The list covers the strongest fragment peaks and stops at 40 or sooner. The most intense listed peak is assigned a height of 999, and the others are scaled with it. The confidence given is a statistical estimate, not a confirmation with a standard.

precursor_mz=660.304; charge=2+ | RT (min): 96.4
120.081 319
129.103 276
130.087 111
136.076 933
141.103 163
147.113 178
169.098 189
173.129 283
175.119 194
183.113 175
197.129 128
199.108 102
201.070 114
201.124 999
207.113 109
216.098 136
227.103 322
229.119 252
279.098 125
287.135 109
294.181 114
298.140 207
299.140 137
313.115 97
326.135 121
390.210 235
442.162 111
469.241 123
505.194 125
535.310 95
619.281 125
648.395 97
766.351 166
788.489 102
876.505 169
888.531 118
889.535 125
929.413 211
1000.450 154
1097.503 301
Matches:
1. MNPEYDYLFK - uncertain, 60%
2. other - uncertain, 40%
Precursor neutral mass: 1318.593 Da
Annotation:
m/z 120.081: immonium F
m/z 129.103: y1-H2O
m/z 130.087: y1-NH3
m/z 136.076: immonium Y
m/z 147.113: y1
m/z 294.181: y2
m/z 442.162: YDY internal
m/z 505.194: PEYD internal

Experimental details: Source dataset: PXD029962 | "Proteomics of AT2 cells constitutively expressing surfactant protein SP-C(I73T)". Origin (species): Mus musculus. Sample conditions: strain: C57BL/6J; material: isolated lung alveolar type 2 cells; genotype: Sftpc I73T knock-in with Emc3 deletion in AT2 cells (I73T/CreERT;Emc3 flox/flox). Digestion was done with trypsin. Precursors were fragmented using HCD; instrument: Q Exactive HF.